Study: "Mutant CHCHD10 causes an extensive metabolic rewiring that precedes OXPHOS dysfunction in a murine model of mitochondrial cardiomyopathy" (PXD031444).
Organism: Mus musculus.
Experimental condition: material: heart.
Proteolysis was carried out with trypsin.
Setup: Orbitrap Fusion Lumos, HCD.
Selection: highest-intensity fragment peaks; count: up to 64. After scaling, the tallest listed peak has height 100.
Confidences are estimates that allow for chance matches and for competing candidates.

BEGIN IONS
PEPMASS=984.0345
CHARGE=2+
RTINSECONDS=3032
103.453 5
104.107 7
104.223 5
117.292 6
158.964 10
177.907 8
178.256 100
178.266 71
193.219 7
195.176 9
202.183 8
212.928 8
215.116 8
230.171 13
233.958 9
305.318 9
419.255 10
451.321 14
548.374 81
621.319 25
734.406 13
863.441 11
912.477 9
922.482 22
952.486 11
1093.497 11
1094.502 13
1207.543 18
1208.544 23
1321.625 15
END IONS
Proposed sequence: [+304.2071]-NSDIEDDNIVPK[+304.2071]
Probability: 0.99
Other contenders: none
Molecular formula: C72[13C]14H141N17[15N]4O30 | Error: +2.0 ppm | Explained intensity: 39% | Cleavages seen: 8 of 11 | From protein: DCC-interacting protein 13-beta (Appl2, Q8K3G9) | Location: 419-430 | Taxon: Mus musculus | Observed mass: 1966.054 Da | Order not shown by the fragments: S2-D3, I9-V10
Assigned peaks: 548.374 y2 | 621.319 b3 | 1208.544 b8 isotope | 1207.543 b8 | 451.321 y1 | 734.406 b4 | 1094.502 b7 isotope | 863.441 b5 | 1093.497 b7 | 419.255 b1